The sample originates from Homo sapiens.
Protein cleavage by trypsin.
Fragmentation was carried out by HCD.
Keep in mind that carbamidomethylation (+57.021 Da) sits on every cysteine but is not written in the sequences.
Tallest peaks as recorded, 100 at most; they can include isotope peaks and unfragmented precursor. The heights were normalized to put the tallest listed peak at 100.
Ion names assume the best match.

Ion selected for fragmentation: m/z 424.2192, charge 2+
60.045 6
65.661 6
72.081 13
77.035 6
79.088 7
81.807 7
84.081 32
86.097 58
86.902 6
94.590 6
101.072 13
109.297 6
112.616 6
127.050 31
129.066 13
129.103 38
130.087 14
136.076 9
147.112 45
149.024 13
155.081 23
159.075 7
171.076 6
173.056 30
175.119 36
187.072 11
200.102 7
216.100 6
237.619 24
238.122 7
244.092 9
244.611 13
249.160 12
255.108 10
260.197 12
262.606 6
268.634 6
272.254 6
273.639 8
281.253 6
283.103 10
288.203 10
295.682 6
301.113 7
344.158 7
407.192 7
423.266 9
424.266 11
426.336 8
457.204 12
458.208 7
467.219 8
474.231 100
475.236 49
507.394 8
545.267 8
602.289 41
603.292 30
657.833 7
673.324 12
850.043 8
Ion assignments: 175.12: y1 +R, 288.20: y2 +L, 673.32: b6, 86.10: immonium L/I
Peptide: (carb)-MAGAWLR
Posterior probability: 35%
Other possibilities: something else, probability 65%
Observed mass: 846.424 Da